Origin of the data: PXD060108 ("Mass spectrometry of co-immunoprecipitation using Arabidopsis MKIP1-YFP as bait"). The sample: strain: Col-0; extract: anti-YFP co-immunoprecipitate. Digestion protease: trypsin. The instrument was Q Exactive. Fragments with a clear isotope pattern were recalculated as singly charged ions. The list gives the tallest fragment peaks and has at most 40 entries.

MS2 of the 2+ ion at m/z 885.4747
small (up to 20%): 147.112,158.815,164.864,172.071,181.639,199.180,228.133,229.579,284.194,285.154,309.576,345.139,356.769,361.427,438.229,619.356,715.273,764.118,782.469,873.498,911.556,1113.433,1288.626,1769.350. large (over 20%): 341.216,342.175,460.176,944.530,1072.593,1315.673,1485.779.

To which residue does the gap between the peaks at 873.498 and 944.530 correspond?
gap=71.032; residue=alanine (A); residue mass=71.037

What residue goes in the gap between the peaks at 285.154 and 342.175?
The separation is 57.021, consistent with glycine (G) at residue mass 57.021.

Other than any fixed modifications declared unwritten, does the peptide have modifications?
No, none.

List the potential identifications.
NGIGINEQASVELQGIK
Confidence: very strong

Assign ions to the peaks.
y1+ +K at 147.112 | y8+ at 873.498 | y9+ +A at 944.530 | y10+ +Q at 1072.593 | y12+ +NE at 1315.673 | y14+ +GI at 1485.779 | b2+ +NG at 172.071 | b3+ +I at 285.154 | b4+ +G at 342.175 | b5-NH3+ at 438.229 | int IN at 228.133 | int IGI at 284.194 | int GIGI at 341.216

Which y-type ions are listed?
y1, y8, y9, y10, y12 and y14.

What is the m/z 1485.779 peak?
The peak at m/z 1485.779 is assigned to y14+, which represents the last 14 residues (GINEQASVELQGIK), charge 1+.

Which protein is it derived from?
DNA damage-binding protein 1a (DDB1A, Q9M0V3), residues 384 to 400 (shared; other genes: 5).